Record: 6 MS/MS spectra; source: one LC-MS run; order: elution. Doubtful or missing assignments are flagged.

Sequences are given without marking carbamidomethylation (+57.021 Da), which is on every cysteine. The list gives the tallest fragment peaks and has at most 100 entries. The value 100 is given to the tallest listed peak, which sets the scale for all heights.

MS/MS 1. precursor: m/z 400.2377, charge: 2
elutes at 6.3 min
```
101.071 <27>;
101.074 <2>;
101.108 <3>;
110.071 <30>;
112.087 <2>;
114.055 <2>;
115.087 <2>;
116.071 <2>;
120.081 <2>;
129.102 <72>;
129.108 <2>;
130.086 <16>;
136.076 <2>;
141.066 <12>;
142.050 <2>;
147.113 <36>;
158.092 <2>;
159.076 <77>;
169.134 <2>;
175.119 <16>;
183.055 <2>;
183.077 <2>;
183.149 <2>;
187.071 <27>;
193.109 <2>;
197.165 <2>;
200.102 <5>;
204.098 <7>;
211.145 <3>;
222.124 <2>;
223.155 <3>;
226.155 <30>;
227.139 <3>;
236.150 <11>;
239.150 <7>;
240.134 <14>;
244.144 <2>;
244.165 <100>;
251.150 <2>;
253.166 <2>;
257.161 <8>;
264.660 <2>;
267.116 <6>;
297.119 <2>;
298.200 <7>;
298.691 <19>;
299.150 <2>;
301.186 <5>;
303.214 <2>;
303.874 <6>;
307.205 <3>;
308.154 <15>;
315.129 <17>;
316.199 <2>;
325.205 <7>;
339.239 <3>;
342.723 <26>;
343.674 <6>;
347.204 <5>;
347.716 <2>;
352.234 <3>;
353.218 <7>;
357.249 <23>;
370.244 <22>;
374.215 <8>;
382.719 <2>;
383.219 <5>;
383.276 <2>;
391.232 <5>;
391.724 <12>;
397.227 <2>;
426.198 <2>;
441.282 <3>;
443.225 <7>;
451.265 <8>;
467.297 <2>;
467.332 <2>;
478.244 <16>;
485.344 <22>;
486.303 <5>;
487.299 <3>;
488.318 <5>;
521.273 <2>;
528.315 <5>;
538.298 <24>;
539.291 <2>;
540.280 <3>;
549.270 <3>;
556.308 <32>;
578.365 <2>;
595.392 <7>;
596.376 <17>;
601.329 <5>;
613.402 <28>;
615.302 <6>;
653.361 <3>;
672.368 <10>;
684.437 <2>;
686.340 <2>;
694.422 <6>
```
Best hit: EGQKLPK
Chance of being right: 0.50
Alternative assignments: EGQKIPK (prob. 0.50)
These differ only by I and L, which have the same mass.
Assignments, taking the likeliest candidate: 101.071 [imm. Q], 101.108 [imm. K], 129.102 [y1-H2O], 130.086 [y1-NH3], 147.113 [y1], 159.076 [a2], 183.149 [int(LP-CO)], 187.071 [b2], 211.145 [int(LP)], 226.155 [y2-H2O], 227.139 [y2-NH3], 244.165 [y2], 257.161 [int(QK)], 297.119 [b3-H2O], 298.691 [y5-NH3++], 307.205 [y5++], 315.129 [b3], 339.239 [y3-H2O], 357.249 [y3], 370.244 [int(QKL)], 391.232 [p-H2O++], 391.724 [p-NH3++], 426.198 [b4-NH3], 443.225 [b4], 467.297 [int(QKLP)], 467.332 [y4-H2O], 485.344 [y4], 528.315 [a5], 538.298 [b5-H2O], 556.308 [b5], 596.376 [y5-NH3], 613.402 [y5], 653.361 [b6]

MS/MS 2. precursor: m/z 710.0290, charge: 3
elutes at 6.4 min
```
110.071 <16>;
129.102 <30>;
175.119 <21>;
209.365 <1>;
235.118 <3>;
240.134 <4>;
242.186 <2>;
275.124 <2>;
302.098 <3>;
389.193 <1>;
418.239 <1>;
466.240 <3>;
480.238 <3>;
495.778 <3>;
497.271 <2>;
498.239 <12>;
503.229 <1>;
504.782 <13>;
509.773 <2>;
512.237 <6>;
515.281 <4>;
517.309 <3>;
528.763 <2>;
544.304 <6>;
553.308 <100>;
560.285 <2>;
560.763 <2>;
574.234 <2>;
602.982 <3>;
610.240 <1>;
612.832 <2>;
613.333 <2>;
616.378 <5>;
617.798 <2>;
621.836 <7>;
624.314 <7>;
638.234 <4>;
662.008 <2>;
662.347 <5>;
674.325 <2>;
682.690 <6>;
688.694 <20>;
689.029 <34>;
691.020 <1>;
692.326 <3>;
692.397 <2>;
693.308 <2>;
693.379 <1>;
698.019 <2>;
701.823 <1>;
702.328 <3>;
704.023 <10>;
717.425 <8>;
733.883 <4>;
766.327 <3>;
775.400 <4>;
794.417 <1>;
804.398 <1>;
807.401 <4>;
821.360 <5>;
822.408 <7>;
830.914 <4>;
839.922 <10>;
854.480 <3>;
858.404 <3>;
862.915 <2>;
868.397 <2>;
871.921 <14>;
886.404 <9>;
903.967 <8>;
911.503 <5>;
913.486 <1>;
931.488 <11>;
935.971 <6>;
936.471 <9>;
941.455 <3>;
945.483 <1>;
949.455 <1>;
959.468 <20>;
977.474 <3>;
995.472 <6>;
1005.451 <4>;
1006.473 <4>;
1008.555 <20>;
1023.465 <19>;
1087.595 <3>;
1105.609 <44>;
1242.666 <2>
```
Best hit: GSIKEM(ox)SHHPPGHTVVKDR
Chance of being right: 0.99
Assignments: 110.071 [imm. H], 175.119 [y1], 235.118 [int(HP)], 240.134 [b3-H2O], 242.186 [int(IK)], 275.124 [int(HH)], 389.193 [int(HPPG)], 418.239 [y3], 495.778 [y9-H2O++], 497.271 [b5-H2O], 503.229 [b9-H2O++], 504.782 [y9++], 512.237 [b9++], 515.281 [b5], 517.309 [y4], 544.304 [y10-H2O++], 553.308 [y10++], 560.763 [b10++], 612.832 [y11-H2O++], 613.333 [y11-H2O++ isotope], 616.378 [y5], 621.836 [y11++], 624.314 [y16+++], 662.008 [y17+++], 662.347 [y17+++ isotope], 688.694 [p-CH4SO+++], 689.029 [p-CH4SO+++ isotope], 691.020 [y18+++], 704.023 [p-H2O+++], 717.425 [y6], 733.883 [y13++], 775.400 [y14-CH4SO++], 807.401 [y14++], 822.408 [b8-CH4SO], 839.922 [y15-CH4SO++], 854.480 [y7], 862.915 [y15-H2O++], 868.397 [b8-H2O], 871.921 [y15++], 886.404 [b8], 903.967 [y16-CH4SO++], 911.503 [y8], 935.971 [y16++], 936.471 [y16++ isotope], 959.468 [b9-CH4SO], 977.474 [b18++], 995.472 [a9], 1005.451 [b9-H2O], 1008.555 [y9], 1023.465 [b9], 1087.595 [y10-H2O], 1105.609 [y10], 1242.666 [y11]

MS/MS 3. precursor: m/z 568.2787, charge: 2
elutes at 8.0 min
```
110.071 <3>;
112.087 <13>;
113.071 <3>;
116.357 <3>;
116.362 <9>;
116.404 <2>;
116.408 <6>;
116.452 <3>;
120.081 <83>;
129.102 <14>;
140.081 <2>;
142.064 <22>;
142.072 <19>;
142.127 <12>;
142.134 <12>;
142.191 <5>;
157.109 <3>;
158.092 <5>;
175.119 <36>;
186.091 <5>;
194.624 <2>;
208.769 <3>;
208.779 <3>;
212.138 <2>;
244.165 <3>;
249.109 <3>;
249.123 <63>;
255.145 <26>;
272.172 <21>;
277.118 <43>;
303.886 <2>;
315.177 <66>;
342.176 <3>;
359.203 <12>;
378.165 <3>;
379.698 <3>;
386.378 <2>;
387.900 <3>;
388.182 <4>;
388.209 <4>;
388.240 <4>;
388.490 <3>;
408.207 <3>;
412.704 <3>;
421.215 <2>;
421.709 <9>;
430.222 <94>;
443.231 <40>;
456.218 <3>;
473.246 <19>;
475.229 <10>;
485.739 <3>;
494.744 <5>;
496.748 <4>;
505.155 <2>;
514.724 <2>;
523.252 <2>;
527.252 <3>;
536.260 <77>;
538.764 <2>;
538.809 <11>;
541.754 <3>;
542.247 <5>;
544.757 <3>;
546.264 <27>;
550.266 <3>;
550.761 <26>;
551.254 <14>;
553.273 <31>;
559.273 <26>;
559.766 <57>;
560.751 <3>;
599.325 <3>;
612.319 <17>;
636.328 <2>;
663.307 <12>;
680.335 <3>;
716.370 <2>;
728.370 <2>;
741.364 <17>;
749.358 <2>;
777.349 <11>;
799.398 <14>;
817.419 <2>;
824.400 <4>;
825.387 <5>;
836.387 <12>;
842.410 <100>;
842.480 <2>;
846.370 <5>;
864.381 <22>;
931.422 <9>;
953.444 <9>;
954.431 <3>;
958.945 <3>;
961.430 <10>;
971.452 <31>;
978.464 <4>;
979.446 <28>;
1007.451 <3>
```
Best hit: FETERNSPR
Chance of being right: 0.99
Assignments: 112.087 [imm. R-NH3], 120.081 [imm. F], 157.109 [y1-H2O], 158.092 [y1-NH3], 175.119 [y1], 249.123 [a2], 255.145 [y2-NH3], 272.172 [y2], 277.118 [b2], 315.177 [y5++], 342.176 [y3-NH3], 359.203 [y3], 378.165 [b3], 379.698 [y6++], 421.215 [y7-H2O++], 421.709 [y7-NH3++], 430.222 [y7++], 456.218 [y4-NH3], 473.246 [y4], 485.739 [y8-H2O++], 494.744 [y8++], 559.273 [p-H2O++], 559.766 [p-NH3++], 612.319 [y5-NH3], 663.307 [b5], 741.364 [y6-NH3], 749.358 [a6], 777.349 [b6], 836.387 [a7], 842.410 [y7-NH3], 846.370 [b7-H2O], 864.381 [b7], 961.430 [b8], 971.452 [y8-NH3]

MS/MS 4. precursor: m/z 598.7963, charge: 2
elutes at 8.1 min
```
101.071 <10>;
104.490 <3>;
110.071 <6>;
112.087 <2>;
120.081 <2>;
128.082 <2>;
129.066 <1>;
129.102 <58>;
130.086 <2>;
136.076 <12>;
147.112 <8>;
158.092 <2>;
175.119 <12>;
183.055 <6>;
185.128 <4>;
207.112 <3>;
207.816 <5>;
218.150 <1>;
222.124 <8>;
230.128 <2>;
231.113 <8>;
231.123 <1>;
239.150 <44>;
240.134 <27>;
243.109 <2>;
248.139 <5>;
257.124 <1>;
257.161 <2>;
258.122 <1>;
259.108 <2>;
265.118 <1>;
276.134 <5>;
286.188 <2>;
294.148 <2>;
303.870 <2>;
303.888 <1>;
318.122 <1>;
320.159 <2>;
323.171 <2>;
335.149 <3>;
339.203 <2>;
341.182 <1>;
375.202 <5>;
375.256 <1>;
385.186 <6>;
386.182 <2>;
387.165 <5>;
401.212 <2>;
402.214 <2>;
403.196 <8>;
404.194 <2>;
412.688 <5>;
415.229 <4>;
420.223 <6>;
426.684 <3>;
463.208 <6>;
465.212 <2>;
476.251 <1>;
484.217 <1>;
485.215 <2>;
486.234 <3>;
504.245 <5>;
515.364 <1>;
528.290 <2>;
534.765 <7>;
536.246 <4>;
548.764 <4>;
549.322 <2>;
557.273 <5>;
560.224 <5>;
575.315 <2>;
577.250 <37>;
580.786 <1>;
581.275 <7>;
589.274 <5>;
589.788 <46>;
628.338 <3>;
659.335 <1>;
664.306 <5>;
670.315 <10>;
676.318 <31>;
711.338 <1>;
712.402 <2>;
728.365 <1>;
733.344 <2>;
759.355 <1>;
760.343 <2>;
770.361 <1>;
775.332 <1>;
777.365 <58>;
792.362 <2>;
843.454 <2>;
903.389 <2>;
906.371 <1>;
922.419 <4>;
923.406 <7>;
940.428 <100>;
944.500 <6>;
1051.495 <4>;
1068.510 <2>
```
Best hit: QKYTVNQCR
Chance of being right: 0.99
Assignments: 101.071 [a1], 112.087 [imm. R-NH3], 136.076 [imm. Y], 158.092 [y1-NH3], 175.119 [y1], 239.150 [b2-H2O], 240.134 [b2-NH3], 243.109 [int(NQ)], 257.161 [b2], 265.118 [int(YT)], 318.122 [y2-NH3], 335.149 [y2], 402.214 [b3-H2O], 403.196 [b3-NH3], 420.223 [b3], 463.208 [y3], 504.245 [b4-NH3], 534.765 [y8++], 560.224 [y4-NH3], 577.250 [y4], 589.788 [p-H2O++], 676.318 [y5], 759.355 [y6-H2O], 760.343 [y6-NH3], 777.365 [y6], 922.419 [y7-H2O], 923.406 [y7-NH3], 940.428 [y7], 1051.495 [y8-NH3]

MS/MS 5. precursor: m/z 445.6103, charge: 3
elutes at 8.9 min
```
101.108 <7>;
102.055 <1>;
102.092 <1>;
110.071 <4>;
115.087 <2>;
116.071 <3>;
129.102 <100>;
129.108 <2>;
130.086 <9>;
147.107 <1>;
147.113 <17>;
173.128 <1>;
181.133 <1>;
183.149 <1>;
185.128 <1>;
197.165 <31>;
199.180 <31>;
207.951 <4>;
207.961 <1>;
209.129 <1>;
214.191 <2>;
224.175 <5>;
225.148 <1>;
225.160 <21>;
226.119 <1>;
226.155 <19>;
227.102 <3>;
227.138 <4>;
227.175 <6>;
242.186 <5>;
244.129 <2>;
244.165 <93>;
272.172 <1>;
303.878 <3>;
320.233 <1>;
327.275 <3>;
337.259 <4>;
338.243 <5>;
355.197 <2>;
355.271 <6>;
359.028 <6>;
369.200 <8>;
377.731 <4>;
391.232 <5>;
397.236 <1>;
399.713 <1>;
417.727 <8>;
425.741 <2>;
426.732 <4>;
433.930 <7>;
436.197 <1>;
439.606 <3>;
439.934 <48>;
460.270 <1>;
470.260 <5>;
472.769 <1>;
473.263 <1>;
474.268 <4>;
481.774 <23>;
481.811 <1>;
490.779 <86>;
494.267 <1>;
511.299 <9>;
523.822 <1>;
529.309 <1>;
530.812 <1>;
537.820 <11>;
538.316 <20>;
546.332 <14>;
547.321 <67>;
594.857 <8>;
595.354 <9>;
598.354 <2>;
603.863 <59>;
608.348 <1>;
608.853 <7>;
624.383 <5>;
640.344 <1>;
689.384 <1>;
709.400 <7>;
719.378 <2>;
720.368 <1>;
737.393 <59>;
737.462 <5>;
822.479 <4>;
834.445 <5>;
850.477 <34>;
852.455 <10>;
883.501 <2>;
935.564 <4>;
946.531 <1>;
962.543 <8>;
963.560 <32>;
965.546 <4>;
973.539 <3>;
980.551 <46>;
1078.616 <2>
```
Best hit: KLLPERKPEPK
Chance of being right: 0.99
Assignments: 101.108 [a1], 102.055 [imm. E], 129.102 [y1-H2O], 130.086 [y1-NH3], 147.113 [y1], 199.180 [int(LL-CO)], 214.191 [a2], 224.175 [b2-H2O], 225.160 [b2-NH3], 226.155 [y2-H2O], 227.102 [int(PE)], 227.138 [y2-NH3], 227.175 [int(LL)], 242.186 [b2], 244.165 [y2], 327.275 [a3], 337.259 [b3-H2O], 338.243 [b3-NH3], 355.197 [y3-H2O], 355.271 [b3], 377.731 [y6++], 439.606 [p-H2O+++], 439.934 [p-NH3+++], 470.260 [y4], 481.774 [y8-H2O++], 481.811 [b8++], 490.779 [y8++], 511.299 [int(PERK)], 537.820 [b9-NH3++], 538.316 [y9-H2O++], 546.332 [b9++], 547.321 [y9++], 594.857 [b10++], 595.354 [y10-NH3++], 598.354 [y5], 603.863 [y10++], 608.348 [int(PERKP)], 737.393 [int(PERKPE)], 737.462 [b6], 883.501 [y7], 962.543 [y8-H2O], 980.551 [y8]

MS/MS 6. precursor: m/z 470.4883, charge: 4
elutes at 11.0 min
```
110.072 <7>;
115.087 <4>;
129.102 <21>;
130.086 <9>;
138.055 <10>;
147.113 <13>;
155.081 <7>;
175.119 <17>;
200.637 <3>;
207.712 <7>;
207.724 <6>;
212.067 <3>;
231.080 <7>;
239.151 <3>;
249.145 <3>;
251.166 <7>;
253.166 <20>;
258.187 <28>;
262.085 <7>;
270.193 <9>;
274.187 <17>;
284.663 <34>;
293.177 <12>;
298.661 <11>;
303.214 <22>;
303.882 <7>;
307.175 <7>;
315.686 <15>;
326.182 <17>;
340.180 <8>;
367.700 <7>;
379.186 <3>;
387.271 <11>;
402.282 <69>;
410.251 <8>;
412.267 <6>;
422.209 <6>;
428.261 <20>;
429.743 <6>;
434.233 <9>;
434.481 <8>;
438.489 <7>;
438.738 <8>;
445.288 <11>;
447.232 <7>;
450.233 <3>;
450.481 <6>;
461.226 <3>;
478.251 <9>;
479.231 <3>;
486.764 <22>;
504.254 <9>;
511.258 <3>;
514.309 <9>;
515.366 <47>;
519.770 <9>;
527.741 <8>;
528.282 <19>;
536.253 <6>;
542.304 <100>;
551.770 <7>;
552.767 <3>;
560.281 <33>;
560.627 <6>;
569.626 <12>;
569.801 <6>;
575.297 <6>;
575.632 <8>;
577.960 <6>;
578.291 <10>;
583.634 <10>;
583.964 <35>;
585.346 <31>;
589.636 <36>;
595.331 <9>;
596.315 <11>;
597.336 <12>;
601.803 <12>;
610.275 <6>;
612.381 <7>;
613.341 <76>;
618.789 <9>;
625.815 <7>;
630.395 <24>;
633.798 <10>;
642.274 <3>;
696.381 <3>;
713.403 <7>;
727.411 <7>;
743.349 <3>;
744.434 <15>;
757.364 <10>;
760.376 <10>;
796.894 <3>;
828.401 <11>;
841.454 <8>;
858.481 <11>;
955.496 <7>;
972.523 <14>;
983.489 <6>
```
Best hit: LRASNAM(ox)M(ox)NNNDLVRK
Chance of being right: 0.99
Assignments: 129.102 [y1-H2O], 130.086 [y1-NH3], 147.113 [y1], 253.166 [b2-NH3], 258.187 [y4++], 262.085 [int(M(ox)N)], 270.193 [b2], 298.661 [b6-NH3++], 303.214 [y2], 307.175 [b6++], 402.282 [y3], 410.251 [b4-H2O], 428.261 [b4], 429.743 [y7++], 478.251 [y8-NH3++], 486.764 [y8++], 514.309 [a5], 515.366 [y4], 528.282 [y9-CH4SO++], 542.304 [b5], 551.770 [y9-NH3++], 560.281 [y9++], 585.346 [a6], 595.331 [b6-H2O], 596.315 [b6-NH3], 601.803 [y10-CH4SO++], 612.381 [y5-H2O], 613.341 [b6], 630.395 [y5], 633.798 [y10++], 696.381 [b7-CH4SO], 727.411 [y6-NH3], 743.349 [b7-NH3], 744.434 [y6], 760.376 [b7], 841.454 [y7-NH3], 858.481 [y7], 955.496 [y8-NH3], 972.523 [y8]

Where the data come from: This sample is of Homo sapiens origin. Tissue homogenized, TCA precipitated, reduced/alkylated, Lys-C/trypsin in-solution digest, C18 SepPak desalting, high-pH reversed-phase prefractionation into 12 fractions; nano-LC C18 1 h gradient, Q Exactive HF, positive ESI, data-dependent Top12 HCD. Recorded for this sample: material: right atrium biopsy; clinical group: mitral valve regurgitation; fraction: 8. The digestion used trypsin. Fragmented by HCD.